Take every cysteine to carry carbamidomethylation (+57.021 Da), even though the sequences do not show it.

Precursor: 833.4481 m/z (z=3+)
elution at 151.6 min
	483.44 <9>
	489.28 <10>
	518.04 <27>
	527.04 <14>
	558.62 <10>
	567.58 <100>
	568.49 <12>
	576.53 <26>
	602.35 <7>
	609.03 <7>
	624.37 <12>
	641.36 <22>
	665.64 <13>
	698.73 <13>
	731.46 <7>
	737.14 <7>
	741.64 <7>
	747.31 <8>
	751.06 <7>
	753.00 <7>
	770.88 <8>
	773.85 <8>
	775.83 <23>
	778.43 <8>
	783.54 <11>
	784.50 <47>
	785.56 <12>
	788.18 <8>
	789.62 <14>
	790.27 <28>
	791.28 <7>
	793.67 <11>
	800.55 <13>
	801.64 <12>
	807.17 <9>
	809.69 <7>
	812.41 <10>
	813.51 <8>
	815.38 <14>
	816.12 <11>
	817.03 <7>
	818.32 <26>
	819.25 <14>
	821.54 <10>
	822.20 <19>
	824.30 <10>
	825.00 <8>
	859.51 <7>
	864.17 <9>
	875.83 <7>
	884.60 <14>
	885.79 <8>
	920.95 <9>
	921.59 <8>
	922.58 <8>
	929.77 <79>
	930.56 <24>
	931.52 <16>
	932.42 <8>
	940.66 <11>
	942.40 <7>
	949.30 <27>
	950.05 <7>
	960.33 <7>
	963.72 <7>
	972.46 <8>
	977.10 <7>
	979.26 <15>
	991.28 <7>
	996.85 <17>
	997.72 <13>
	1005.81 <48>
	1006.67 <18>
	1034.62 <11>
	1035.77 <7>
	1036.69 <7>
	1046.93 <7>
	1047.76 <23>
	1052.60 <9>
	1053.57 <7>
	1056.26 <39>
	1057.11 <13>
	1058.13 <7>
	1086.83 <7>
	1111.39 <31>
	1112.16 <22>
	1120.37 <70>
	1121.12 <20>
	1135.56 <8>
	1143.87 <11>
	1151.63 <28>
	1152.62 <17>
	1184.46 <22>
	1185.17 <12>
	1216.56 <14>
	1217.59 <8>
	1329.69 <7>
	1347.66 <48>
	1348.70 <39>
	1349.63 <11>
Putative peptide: IVNTNVPRASVPDGFLSELTQQL
Conf.: confident
Modifications: none
Elemental formula: C110H180N30O36
Precursor mass error: +1.9 ppm
Bonds covered: 15 of 22
Protein match: Macrophage migration inhibitory factor (MIF, P14174)
Location: 5-27
Precursor neutral mass: 2497.322 Da
Identified fragments: b9(2+) (483.44), y4 (489.28), b10(2+) (527.04), b11-H2O(2+) (567.58), b11(2+) (576.53), y5 (602.35), b6 (641.36), y6 (731.46), b15(2+) (784.50), y7 (818.32), y7 13C (819.25), b17(2+) (884.60), y17(2+) (929.77), b18(2+) (949.30), y18(2+) (979.26), b19(2+) (1005.81), b10-H2O (1034.62), b10-H2O 13C (1035.77), b10 (1052.60), b10 13C (1053.57), b20(2+) (1056.26), y20(2+) (1086.83), b21(2+) (1120.37), y10 (1135.56), y21(2+) (1143.87), b11 (1151.63), b11 13C (1152.62), y12-H2O (1329.69), y12 (1347.66), y12 13C (1348.70)

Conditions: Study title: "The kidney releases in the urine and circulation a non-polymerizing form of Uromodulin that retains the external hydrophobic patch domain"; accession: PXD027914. The sample material stems from Homo sapiens. Experimental condition: method: Orbitrap Fusion Lumos, chymotrypsin digest, CID. Digested with chymotrypsin. Fragmentation type: CID. Low-resolution MS/MS; allow 0.5 m/z on fragment masses.